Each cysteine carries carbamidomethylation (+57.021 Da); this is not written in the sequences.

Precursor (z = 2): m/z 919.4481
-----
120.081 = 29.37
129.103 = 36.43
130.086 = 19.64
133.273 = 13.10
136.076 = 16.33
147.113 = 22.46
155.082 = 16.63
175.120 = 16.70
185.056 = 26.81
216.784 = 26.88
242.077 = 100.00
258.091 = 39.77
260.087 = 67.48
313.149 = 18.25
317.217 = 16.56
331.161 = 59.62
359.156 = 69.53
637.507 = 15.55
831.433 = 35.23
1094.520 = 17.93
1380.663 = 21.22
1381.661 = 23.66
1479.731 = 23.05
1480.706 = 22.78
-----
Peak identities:
y1 147.113
y3 317.217
y7 831.433
y12 1380.663
y13 1479.731
b3 260.087
b4 359.156
y1-18 129.103
y1-17 130.086
b2-18 185.056
b3-18 242.077
a4 331.161
imm(F) 120.081
y12 isotope 1381.661
Peptide: DSGVVSSLFDERNDAVK (0.90)
Elemental formula: C77H124N22O30
Monoisotopic mass: 1836.8854 Da
Intensity explained: 73%
Source protein: Phosphoenolpyruvate synthase (ppsA, B4EX56)
Protein positions: 716-732
Organism: Proteus mirabilis
Measured neutral mass: 1836.882 Da
Order not shown by the fragments: D1-G3, S6-D10, E11-D14, A15-V16

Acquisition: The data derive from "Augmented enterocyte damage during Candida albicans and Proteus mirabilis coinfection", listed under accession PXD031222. The study's record names Candida albicans and Proteus mirabilis HI4320. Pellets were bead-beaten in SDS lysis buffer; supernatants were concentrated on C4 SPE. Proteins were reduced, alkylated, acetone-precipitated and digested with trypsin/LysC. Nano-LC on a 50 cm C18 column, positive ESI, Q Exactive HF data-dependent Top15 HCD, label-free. Sample details: strain: HI4320; medium: KBM cell culture medium; treatment: none (unconditioned medium); time: 5 h. Peptides were produced with trypsin as the protease. Mass spectrometer used: Q Exactive HF.